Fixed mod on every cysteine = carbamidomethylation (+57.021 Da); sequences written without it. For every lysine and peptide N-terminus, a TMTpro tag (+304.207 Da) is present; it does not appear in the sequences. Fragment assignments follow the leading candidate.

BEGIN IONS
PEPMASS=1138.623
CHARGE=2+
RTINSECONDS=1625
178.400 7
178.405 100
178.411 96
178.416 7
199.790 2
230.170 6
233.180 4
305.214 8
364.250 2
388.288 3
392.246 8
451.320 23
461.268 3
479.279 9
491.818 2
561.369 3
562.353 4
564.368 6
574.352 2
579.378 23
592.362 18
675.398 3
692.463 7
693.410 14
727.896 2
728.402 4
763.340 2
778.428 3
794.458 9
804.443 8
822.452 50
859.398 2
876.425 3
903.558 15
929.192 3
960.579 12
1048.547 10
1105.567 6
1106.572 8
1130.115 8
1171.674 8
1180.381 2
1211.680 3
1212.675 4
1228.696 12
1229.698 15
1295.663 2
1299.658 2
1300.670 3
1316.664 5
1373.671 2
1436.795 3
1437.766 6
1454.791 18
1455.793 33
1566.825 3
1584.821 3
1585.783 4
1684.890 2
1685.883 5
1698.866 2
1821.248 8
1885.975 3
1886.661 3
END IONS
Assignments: 451.320 (y1 +K), 579.378 (y2 +Q), 692.463 (y3 +I), 903.558 (y5 +PN), 960.579 (y6 +G), 1171.674 (y8 +PN), 1228.696 (y9 +G), 1454.791 (y11 +PE), 727.896 (y11++), 1684.890 (y13 +TE), 392.246 (b1 +S), 479.279 (b2 +S), 592.362 (b3 +I), 693.410 (b4 +T), 822.452 (b5 +E), 1048.547 (b7 +PE), 1105.567 (b8 +G), 1316.664 (b10 +PN), 561.369 (y2-H2O), 562.353 (y2-NH3), 1211.680 (y9-NH3), 1437.766 (y11-NH3), 461.268 (b2-H2O), 574.352 (b3-H2O), 675.398 (b4-H2O), 804.443 (b5-H2O), 364.250 (a1), 564.368 (a3), 794.458 (a5), 1130.115 (p-NH3++), 305.214 (intact tag), 1106.572 (b8 13C), 1212.675 (y9-NH3 13C), 1229.698 (y9 13C)
Peptide: SSITEPEGPNGPNIQK (0.99)
Formula: C86[13C]14H164N22[15N]4O33 | Monoisotopic mass: 2275.2305 Da | Intensity explained: 51% | Protein match: Apoptosis-stimulating of p53 protein 2 (TP53BP2, Q13625) | Position in protein: 736-751 | Measured neutral mass: 2275.231 Da | Order taken from the database: P6-E7, P9-N10, P12-N13

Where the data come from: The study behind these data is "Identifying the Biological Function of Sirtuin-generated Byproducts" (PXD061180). The sample was taken from Homo sapiens. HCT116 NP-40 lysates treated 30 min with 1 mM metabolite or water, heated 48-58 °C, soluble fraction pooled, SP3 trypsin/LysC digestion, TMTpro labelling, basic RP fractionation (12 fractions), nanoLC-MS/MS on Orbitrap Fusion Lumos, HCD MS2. Sample details: strain: HCT116; material: cell lysate; extract: soluble fraction after 48-58 °C heat gradient; multiplexed treatments: water control, O-acetyl-ADP-ribose, ADP-ribose, nicotinamide, NAD, AMP (1 mM each). Digestion enzyme: trypsin. Instrument: Orbitrap Fusion Lumos; fragmentation: HCD.